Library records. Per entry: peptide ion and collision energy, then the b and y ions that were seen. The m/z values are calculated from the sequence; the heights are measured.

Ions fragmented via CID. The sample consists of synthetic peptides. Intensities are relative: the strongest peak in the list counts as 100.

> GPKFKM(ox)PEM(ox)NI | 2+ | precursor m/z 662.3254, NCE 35
246.145	5	y2
283.176	23	b3
393.180	13	y3
430.245	45	b4
466.239	4	b8(2+)
521.241	4	y8(2+)
522.223	3	y4
539.757	28	b9(2+)
558.340	31	b5
585.288	54	y9(2+)
596.778	63	b10(2+)
619.276	100	y5
633.815	6	y10(2+)
705.375	43	b6
766.311	30	y6
802.428	1	b7
894.406	29	y7
931.471	21	b8
1041.474	41	y8
1078.506	6	b9
1169.569	5	y9
1192.549	1	b10

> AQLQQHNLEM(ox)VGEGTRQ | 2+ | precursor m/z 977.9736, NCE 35
303.178	4	y2
313.187	7	b3
404.225	3	y3
441.246	8	b4
447.211	1	y8(2+)
461.247	46	y4
467.249	1	b8(2+)
531.770	1	b9(2+)
568.274	1	y10(2+)
569.304	11	b5
590.289	11	y5
605.288	2	b10(2+)
625.296	1	y11(2+)
647.311	100	y6
683.333	3	b12(2+)
693.825	10	y12(2+)
706.363	42	b6
746.379	38	y7
776.365	1	b14(2+)
820.406	36	b7
826.888	2	b15(2+)
878.426	76	y15(2+)
893.415	50	y8
904.939	71	b16(2+)
933.490	51	b8
942.455	10	y16(2+)
1022.457	45	y9
1062.533	64	b9
1135.541	39	y10
1209.568	22	b10
1249.584	74	y11
1308.636	57	b11
1365.658	10	b12
1386.643	76	y12
1494.701	37	b13
1514.702	20	y13
1551.722	3	b14
1642.760	6	y14
1652.770	4	b15
1755.844	3	y15

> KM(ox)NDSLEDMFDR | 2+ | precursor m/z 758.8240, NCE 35
276.138	3	b2
290.146	6	y2
353.165	2	b6(2+)
390.181	2	b3
437.214	14	y3
463.208	2	y7(2+)
475.200	2	b8(2+)
505.208	32	b4
506.724	1	y8(2+)
564.237	2	y9(2+)
568.255	88	y4
592.240	3	b5
614.255	1	b10(2+)
621.259	1	y10(2+)
683.282	46	y5
694.776	40	y11(2+)
705.324	13	b6
812.324	30	y6
834.366	10	b7
925.408	21	y7
949.393	49	b8
1012.440	100	y8
1080.434	6	b9
1127.467	19	y9
1227.502	3	b10
1241.510	40	y10
1342.529	20	b11
1388.546	37	y11

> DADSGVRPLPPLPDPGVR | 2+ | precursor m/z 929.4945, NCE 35
274.187	1	y2
302.098	1	b3
331.209	1	y3
389.130	1	b4
428.262	84	y4
446.152	1	b5
456.233	1	b9(2+)
474.269	1	y9(2+)
543.289	1	y5
545.220	1	b6
553.285	1	b11(2+)
579.338	1	y11(2+)
640.341	1	y6
657.388	1	y12(2+)
658.354	1	b13(2+)
701.321	2	b7
715.867	1	b14(2+)
735.433	1	y14(2+)
753.425	1	y7
764.394	1	b15(2+)
778.949	19	y15(2+)
798.374	1	b8
836.462	2	y16(2+)
842.439	1	b17(2+)
850.478	1	y8
871.981	11	y17(2+)
911.458	11	b9
947.531	1	y9
1008.511	1	b10
1060.615	1	y10
1105.564	1	b11
1157.668	2	y11
1218.648	1	b12
1313.769	1	y12
1315.700	4	b13
1412.837	1	y13
1430.727	100	b14
1584.802	1	b16
1683.870	1	b17